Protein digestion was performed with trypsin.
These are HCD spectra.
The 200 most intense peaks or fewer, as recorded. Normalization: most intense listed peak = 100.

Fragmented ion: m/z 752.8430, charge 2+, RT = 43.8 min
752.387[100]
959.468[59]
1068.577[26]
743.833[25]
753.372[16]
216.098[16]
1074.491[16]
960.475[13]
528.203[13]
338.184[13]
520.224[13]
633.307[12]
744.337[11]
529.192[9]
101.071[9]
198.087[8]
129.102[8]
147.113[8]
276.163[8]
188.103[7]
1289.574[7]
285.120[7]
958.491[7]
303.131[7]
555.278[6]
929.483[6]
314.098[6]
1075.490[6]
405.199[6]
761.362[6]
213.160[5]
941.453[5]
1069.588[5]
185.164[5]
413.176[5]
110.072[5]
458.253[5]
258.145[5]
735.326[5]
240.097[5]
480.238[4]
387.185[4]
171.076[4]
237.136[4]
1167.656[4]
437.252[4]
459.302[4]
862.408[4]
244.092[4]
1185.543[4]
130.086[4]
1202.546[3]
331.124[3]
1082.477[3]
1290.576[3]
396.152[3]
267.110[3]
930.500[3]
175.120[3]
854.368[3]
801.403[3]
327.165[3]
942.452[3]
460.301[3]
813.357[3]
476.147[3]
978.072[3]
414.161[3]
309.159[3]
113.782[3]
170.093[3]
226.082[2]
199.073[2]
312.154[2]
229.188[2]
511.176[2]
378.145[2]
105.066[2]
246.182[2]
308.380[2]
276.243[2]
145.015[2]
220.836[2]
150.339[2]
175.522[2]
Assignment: QSSQDPTQLDEEK - 99%
Modifications: none; Elemental formula: C60H97N17O28; Calculated mass: 1503.6689 Da; Intensity explained: 53%; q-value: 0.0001; Measured neutral mass: 1503.671 Da
Ions assigned:
  147.113 y1
  405.199 y3
  520.224 y4
  633.307 y5
  761.362 y6
  862.408 y7
  959.468 y8
  480.238 y8^2
  1074.491 y9
  1202.546 y10
  1289.574 y11
  216.098 b2
  303.131 b3
  129.102 y1-H2O
  130.086 y1-NH3
  258.145 y2-H2O
  387.185 y3-H2O
  941.453 y8-H2O
  1185.543 y10-NH3
  198.087 b2-H2O
  199.073 b2-NH3
  285.120 b3-H2O
  413.176 b4-H2O
  414.161 b4-NH3
  528.203 b5-H2O
  529.192 b5-NH3
  854.368 b8-H2O
  1082.477 b10-H2O
  101.071 a1
  188.103 a2
  743.833 parent-H2O^2
  244.092 int(QD)
  327.165 int(PTQ)
  331.124 int(SQD)
  555.278 int(PTQLD)
  744.337 parent-H2O^2 13C
  942.452 y8-H2O 13C
  960.475 y8 13C
  1075.490 y9 13C
  1290.576 y11 13C